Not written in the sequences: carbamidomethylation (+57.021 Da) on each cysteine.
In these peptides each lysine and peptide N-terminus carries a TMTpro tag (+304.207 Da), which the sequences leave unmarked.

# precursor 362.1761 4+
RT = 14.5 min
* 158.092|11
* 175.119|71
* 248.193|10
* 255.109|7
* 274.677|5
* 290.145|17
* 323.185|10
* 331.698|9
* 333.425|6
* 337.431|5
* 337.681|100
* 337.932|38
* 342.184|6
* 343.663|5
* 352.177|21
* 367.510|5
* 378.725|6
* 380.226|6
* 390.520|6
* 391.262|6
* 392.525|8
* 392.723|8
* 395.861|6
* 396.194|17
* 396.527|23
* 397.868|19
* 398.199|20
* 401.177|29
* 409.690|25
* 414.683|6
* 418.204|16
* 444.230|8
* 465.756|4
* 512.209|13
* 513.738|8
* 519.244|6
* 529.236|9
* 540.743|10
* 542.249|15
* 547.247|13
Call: S[Phospho]RDREQDR
Match confidence: 0.99
PTMs: phosphorylation on S1 | Formula: C47[13C]7H94N19[15N]2O23P | Mass error: +0.6 ppm | Share of listed intensity explained: 60% | Backbone bonds with an ion: 6 of 7 | Taxon: Homo sapiens | Observed mass: 1444.675 Da
Peaks accounted for: y(1) 175.119, y(2) 290.145, y(3) 418.204, y(4) 547.247, y(5)(2+) 352.177, y(6)(2+) 409.690, y(1)-NH3 158.092, y(3)-NH3 401.177, y(4)-H2O 529.236, y(5)-NH3(2+) 343.663, b(3)-H3PO4(2+) 323.185, b(5)-H3PO4(2+) 465.756, parent-H3PO4(4+) 337.681, parent-H3PO4(4+) M+1 337.932

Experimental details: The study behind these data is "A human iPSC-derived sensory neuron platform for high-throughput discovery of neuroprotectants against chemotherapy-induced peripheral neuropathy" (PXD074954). The sample was taken from Homo sapiens. The sample: run type: fraction series; extract: Fe-NTA phosphopeptide enrichment; fraction: 17. Proteolytic enzyme: trypsin. Spectra from Orbitrap Ascend, fragmentation method HCD.